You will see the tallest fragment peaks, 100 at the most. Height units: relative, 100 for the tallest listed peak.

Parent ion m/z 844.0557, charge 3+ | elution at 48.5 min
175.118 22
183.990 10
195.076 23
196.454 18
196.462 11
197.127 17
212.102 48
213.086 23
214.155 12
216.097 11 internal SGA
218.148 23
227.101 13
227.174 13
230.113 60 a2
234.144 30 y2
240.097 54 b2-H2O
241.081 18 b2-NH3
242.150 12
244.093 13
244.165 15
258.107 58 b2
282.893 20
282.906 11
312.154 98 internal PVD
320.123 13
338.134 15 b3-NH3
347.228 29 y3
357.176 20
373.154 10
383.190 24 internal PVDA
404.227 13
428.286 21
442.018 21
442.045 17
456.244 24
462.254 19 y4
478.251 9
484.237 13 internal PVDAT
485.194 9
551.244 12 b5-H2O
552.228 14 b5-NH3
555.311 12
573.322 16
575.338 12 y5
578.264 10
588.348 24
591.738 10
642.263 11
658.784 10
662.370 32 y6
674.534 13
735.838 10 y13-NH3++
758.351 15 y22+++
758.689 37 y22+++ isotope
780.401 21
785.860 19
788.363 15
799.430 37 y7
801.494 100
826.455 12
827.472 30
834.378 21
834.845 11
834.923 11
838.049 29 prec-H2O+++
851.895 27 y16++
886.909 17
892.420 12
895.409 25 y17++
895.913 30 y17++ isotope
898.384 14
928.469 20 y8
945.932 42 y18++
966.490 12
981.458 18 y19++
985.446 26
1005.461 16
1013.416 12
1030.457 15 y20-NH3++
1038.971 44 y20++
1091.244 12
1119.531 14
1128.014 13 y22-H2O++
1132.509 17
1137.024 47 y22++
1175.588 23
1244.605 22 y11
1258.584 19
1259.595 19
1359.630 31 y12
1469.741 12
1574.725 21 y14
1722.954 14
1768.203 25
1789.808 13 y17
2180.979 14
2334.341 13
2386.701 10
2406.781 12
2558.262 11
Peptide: QEPVDATSGASQDSTQEHSLDLSK (0.99)
Elemental formula: C102H164N30O45
Calculated monoisotopic mass: 2529.1467 Da
Precursor mass error: -0.6 ppm
Bond coverage: 16 of 23
Organism: Sparus aurata
Residues whose order the peaks leave open: Q1-E2, P3-V4, G9-A10, S11-Q12, S14-Q16, S23-K24

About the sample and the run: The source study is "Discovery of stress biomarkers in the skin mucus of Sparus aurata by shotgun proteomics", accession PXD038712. Source species: Sparus aurata. Sample details: material: skin mucus; treatment: hypoxia. Protein cleavage by trypsin. MS/MS acquired on Q Exactive.